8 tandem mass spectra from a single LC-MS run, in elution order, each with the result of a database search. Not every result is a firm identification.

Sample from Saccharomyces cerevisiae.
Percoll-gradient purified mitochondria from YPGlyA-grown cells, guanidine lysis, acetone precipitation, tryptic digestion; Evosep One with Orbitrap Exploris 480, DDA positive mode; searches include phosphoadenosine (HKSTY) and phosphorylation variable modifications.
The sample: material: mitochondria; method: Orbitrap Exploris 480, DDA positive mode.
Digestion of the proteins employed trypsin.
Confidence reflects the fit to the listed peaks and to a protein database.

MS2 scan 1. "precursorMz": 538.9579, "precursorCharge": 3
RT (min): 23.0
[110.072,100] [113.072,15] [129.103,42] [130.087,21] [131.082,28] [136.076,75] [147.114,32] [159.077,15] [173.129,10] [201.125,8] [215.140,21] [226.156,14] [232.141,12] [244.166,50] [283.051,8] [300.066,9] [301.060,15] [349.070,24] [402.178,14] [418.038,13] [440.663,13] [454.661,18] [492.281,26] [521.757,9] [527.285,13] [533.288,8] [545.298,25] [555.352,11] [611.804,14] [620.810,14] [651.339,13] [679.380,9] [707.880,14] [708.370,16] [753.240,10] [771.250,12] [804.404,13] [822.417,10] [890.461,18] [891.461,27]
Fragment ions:
mz,ion
147.114,y1 +K
244.166,y2 +P
555.352,y5 +PTI
822.417,b8
129.103,y1-H2O
130.087,y1-NH3
226.156,y2-H2O
804.404,b8-H2O
521.757,b10-H2O^2+
620.810,b12-H2O^2+
215.140,a2
533.288,precursor-NH3^3+
110.072,immonium H
Assignment: ELGHSANIHTPTIPK (highly likely)
Molecular formula: C71H115N21O22
Explained intensity: 42%
Cleavages seen: 4 of 14
Organism: Saccharomyces cerevisiae

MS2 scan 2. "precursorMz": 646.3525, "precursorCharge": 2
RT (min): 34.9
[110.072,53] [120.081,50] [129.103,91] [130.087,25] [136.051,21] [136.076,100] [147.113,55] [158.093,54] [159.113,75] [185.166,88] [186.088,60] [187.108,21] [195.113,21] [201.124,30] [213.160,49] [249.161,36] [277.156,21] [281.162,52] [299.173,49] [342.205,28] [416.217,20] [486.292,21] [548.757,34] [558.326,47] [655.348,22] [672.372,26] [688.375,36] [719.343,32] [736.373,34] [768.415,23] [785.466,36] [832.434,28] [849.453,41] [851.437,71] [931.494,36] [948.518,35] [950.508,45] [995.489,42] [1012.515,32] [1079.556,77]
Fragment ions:
mz,ion
688.375,y6
851.437,y7 +Y
950.508,y8 +V
1079.556,y9 +E
213.160,b2 +VI
342.205,b3 +E
158.093,y1-NH3
185.166,a2
136.076,immonium Y
Assignment: VIEVYTQNGLR (highly likely)
Molecular formula: C57H94N16O18
Explained intensity: 32%
Cleavages seen: 4 of 10
Organism: Saccharomyces cerevisiae

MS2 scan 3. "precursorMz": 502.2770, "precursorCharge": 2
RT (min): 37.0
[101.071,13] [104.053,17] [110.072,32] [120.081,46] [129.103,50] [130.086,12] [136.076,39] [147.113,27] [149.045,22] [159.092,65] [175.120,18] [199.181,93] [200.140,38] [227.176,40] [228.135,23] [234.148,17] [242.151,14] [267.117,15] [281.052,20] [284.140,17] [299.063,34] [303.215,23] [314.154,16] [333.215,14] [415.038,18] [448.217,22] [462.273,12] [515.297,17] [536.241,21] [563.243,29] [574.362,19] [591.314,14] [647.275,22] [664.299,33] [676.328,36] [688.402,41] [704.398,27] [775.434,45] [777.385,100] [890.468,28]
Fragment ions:
mz,ion
147.113,y1 +K
536.241,y4 +EEM
664.299,y5 +Q
777.385,y6 +I
890.468,y7 +L
227.176,b2 +LL
129.103,y1-H2O
130.086,y1-NH3
647.275,y5-NH3
199.181,a2
101.071,immonium Q
104.053,immonium M
Assignment: LLIQEEMK (almost certain)
Molecular formula: C44H78N10O14S
Explained intensity: 38%
Cleavages seen: 5 of 7
Organism: Saccharomyces cerevisiae

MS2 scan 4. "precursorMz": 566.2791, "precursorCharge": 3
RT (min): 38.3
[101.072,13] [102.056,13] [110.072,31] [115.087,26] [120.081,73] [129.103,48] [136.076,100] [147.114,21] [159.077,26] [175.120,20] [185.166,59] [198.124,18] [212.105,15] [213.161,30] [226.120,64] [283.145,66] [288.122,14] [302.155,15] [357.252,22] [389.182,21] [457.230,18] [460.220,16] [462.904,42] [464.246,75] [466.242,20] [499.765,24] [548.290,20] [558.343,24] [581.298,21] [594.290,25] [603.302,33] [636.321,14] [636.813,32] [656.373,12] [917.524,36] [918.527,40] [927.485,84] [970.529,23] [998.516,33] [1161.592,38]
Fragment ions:
mz,ion
175.120,y1 +R
466.242,y3 +YQ
603.302,y4 +H
302.155,y4^2+
927.485,y7 +PNL
464.246,y7^2+
998.516,y8 +A
499.765,y8^2+
1161.592,y9 +Y
581.298,y9^2+
462.904,y11^3+ +PQ
636.813,y10-NH3^2+
283.145,a2
198.124,internal PQ-CO
212.105,internal PN
226.120,internal PQ
389.182,internal YPQ
460.220,internal PQYA
101.072,immonium Q
110.072,immonium H
120.081,immonium F
136.076,immonium Y
Assignment: FYPQYAPNLHYQR (almost certain)
Molecular formula: C81H109N21O20
Explained intensity: 65%
Cleavages seen: 7 of 12
Organism: Saccharomyces cerevisiae

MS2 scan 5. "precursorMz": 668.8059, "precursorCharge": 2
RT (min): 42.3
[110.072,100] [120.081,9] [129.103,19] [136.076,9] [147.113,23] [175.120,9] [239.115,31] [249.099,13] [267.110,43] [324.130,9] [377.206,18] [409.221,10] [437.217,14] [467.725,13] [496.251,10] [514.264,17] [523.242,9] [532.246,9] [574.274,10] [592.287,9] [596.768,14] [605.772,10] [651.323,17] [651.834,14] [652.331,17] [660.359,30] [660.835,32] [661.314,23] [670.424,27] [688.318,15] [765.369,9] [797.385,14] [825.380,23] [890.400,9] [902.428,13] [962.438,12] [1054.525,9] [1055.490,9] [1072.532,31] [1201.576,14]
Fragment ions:
mz,ion
147.113,y1 +K
129.103,y1-H2O
120.081,immonium F
136.076,immonium Y
Assignment: QFTASEFESYK (about even)

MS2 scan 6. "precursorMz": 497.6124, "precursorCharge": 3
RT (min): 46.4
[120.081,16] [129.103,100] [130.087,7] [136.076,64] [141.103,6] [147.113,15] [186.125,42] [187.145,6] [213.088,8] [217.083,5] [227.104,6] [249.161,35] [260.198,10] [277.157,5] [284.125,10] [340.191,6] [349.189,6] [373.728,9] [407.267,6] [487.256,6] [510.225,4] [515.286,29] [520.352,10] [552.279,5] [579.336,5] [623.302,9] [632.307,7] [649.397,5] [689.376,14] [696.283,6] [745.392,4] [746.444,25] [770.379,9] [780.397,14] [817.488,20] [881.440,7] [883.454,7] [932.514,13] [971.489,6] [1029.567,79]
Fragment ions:
mz,ion
147.113,y1 +K
260.198,y2 +I
187.145,y3^2+ +L
520.352,y4 +F
649.397,y5 +E
971.489,b7
129.103,y1-H2O
130.087,y1-NH3
120.081,immonium F
Assignment: KIWNWNEFLIK (highly likely)
Molecular formula: C74H107N17O16
Explained intensity: 27%
Cleavages seen: 5 of 10
Organism: Saccharomyces cerevisiae

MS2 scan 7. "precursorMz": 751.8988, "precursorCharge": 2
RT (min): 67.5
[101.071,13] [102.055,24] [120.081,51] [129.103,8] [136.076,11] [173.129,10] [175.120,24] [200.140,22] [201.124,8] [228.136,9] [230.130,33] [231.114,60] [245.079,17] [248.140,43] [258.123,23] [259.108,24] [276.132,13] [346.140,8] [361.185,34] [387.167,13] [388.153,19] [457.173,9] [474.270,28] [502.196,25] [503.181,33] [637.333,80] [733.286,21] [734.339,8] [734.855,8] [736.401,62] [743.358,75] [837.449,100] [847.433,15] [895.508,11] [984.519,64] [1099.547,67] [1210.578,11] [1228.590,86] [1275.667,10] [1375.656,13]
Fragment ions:
mz,ion
847.433,y7
1275.667,y11
228.136,b2 +NL
129.103,y1-H2O
200.140,a2
102.055,immonium E
120.081,immonium F
Assignment: NLSDLIHSSFLEK (about even)

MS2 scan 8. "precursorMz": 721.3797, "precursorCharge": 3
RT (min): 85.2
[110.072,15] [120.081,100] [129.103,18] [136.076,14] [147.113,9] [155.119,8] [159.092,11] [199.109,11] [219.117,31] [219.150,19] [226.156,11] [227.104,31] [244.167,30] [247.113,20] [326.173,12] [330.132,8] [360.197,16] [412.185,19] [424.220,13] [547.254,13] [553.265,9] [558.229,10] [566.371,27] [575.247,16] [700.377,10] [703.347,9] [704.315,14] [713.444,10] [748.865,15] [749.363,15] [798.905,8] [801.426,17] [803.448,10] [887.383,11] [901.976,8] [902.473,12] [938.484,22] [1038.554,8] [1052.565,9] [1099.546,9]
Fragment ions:
mz,ion
147.113,y1 +K
244.167,y2 +P
887.383,y7
1099.546,y9 +VL
901.976,y16^2+
247.113,b2 +M(ox)V
360.197,b3 +I
129.103,y1-H2O
226.156,y2-H2O
801.426,y14-NH3^2+
219.117,a2
110.072,immonium H
120.081,immonium F
136.076,immonium Y
902.473,y16^2+ 13C
Assignment: M(ox)VIPSIGVHIVLPSFYC(mmts)PK (highly likely)
Molecular formula: C101H160N22O24S3
Explained intensity: 49%
Cleavages seen: 6 of 18
Organism: Saccharomyces cerevisiae